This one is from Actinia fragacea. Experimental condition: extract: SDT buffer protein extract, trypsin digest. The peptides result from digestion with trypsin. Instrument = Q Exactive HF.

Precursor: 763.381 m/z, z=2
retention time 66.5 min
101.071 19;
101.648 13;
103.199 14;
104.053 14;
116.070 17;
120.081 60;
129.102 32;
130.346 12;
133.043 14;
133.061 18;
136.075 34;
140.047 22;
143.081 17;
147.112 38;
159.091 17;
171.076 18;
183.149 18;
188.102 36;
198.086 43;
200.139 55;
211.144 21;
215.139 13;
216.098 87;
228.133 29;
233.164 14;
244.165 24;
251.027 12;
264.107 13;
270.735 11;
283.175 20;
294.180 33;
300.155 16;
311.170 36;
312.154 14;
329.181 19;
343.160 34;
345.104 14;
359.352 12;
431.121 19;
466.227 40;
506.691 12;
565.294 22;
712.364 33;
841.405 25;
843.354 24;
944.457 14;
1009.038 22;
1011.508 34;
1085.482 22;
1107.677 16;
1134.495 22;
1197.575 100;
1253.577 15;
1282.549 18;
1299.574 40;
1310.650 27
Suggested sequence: NTIGEGLEFVGDFK - 0.99
Theoretical neutral mass: 1524.7460 Da | Matched intensity: 49% | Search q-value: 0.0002 | Stretches of unproven order: N1-T2, G4-E5, G6-L7, G11-D12
Assigned peaks:
120.08  F immonium
129.10  y(1)-H2O
147.11  y(1)
188.10  a(2)
198.09  b(2)-H2O
215.14  int. TI
216.10  b(2)
294.18  y(2)
300.16  int. IGE
311.17  b(3)-H2O
312.15  b(3)-NH3
329.18  b(3)
466.23  y(4)
565.29  y(5)
712.36  y(6)
841.41  y(7)
1011.51  y(9)
1197.58  y(11)
1310.65  y(12)